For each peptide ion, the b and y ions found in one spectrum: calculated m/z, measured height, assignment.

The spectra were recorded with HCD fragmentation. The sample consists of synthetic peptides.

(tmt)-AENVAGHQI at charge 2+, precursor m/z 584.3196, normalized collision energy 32
260.160: 14 <y2>
301.207: 2 <b1>
397.219: 12 <y3>
430.250: 4 <b2>
454.241: 10 <y4>
454.743: 61 <b7++>
518.772: 100 <b8++>
525.278: 4 <y5>
544.293: 8 <b3>
643.361: 16 <b4>
714.398: 23 <b5>
771.420: 54 <b6>
908.479: 19 <b7>

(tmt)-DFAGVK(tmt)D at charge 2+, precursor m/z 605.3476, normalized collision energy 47
345.197: 100 <b1>
491.303: 25 <y2>
492.266: 36 <b2>
563.303: 35 <b3>
590.371: 5 <y3>
620.324: 69 <b4>
647.393: 15 <y4>
718.430: 11 <y5>
719.393: 16 <b5>
865.498: 9 <y6>

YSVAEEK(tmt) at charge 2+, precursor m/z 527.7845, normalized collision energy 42
251.103: 42 <b2>
350.171: 4 <b3>
376.276: 74 <y1>
421.208: 1 <b4>
505.318: 78 <y2>
634.361: 67 <y3>
705.398: 100 <y4>
804.466: 15 <y5>
891.498: 8 <y6>